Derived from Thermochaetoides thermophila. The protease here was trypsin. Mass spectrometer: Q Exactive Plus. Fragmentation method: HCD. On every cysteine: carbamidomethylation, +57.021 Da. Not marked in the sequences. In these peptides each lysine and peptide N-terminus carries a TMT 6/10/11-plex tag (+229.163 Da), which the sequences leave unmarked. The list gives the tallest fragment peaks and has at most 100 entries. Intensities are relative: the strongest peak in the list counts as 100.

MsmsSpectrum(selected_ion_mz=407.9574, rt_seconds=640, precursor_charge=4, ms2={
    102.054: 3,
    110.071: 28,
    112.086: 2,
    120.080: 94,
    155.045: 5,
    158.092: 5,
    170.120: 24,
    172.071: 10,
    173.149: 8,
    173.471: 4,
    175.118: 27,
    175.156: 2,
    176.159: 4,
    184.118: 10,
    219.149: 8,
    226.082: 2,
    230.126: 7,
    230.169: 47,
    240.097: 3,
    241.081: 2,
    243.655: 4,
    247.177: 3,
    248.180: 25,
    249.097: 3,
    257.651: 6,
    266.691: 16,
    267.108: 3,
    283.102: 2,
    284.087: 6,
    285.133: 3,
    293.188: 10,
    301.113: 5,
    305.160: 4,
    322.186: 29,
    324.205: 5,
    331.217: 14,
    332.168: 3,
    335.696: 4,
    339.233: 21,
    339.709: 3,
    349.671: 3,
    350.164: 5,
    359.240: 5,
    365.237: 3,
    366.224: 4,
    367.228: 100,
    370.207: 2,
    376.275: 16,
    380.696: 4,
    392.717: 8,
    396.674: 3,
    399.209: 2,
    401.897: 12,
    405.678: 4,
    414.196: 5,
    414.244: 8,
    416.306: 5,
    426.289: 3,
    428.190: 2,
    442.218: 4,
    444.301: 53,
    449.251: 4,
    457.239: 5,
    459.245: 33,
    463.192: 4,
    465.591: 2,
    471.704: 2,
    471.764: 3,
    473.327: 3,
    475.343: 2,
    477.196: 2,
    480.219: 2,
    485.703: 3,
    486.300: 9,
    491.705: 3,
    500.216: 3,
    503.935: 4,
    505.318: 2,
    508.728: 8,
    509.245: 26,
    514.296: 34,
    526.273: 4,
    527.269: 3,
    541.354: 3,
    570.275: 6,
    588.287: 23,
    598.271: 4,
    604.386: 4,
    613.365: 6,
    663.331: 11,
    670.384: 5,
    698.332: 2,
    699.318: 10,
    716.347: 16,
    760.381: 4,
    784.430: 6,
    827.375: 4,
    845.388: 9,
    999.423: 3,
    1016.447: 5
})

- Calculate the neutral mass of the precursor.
  The calculation (m/z − 1.00728) × 4 returns 1627.800 Da.

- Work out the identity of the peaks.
  y1 = 175.118, y2 = 322.186, y3 = 459.245, y3²⁺ = 230.126, y4 = 588.287, y5 = 716.347, y6 = 845.388, y7²⁺ = 480.219, y8 = 1016.447, y8²⁺ = 508.728, b1 = 367.228, b1²⁺ = 184.118, b2 = 514.296, b2²⁺ = 257.651, b3 = 613.365, b4 = 670.384, b4²⁺ = 335.696, b5 = 784.430, b5²⁺ = 392.717, b6²⁺ = 457.239, y1-NH3 = 158.092, y2-NH3 = 305.160, y3-NH3 = 442.218, y4-H2O = 570.275, y5-H2O = 698.332, y5-NH3 = 699.318, y5-H2O²⁺ = 349.671, y5-NH3²⁺ = 350.164, y6-H2O = 827.375, y6-H2O²⁺ = 414.196, y7-NH3²⁺ = 471.704, y8-NH3 = 999.423, y8-NH3²⁺ = 500.216, a1 = 339.233, a2 = 486.300, int(GN) = 172.071, int(EH-H2O) = 249.097, int(EH) = 267.108, int(GNE-H2O) = 283.102, int(HF) = 285.133, int(GNE) = 301.113, imm E = 102.054, imm H = 110.071, imm R-NH3 = 112.086, imm F = 120.080, tag ion = 230.169

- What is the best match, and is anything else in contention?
  HFVGNEQEHFR
Probability: 99%